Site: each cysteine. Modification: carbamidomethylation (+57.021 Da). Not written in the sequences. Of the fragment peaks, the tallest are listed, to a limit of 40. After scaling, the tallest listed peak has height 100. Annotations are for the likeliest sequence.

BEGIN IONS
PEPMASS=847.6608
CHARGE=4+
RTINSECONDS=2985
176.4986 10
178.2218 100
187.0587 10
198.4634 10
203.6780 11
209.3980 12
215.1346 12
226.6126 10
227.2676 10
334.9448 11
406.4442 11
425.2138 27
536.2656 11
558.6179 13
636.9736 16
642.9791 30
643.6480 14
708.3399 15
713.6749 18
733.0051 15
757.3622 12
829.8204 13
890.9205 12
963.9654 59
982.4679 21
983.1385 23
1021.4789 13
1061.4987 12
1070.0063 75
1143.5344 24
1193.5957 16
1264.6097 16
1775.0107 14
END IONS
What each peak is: 708.3399 (y6), 1193.5957 (y11), 1264.6097 (y12), 963.9654 (y18++), 642.9791 (y18+++), 1021.4789 (y19++), 1070.0063 (y20++), 713.6749 (y20+++), 1143.5344 (y21++), 982.4679 (y28+++), 757.3622 (y14-NH3++), 1061.4987 (y20-NH3++), 425.2138 (b6-H2O)
Interpretation: LGSGGAPGTGSFLFPDPAVEHEALTEAAHASEHK
Probability correct: 60%
Precursor neutral mass: 3386.614 Da

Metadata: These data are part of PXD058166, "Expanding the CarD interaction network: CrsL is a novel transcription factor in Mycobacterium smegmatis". Sample from Mycolicibacterium smegmatis. Recorded for this sample: material: cells; genotype: CarD-FLAG; treatment: anhydrotetracycline induction; dose: 1 ng/mL anhydrotetracycline; time: exponential phase (6 h); medium: Middlebrook 7H9 with 0.2% glycerol and 0.05% Tween 80; extract: anti-FLAG immunoprecipitation eluate. Peptides were generated by digestion with trypsin. Instrument and fragmentation method: Orbitrap Fusion Lumos, HCD.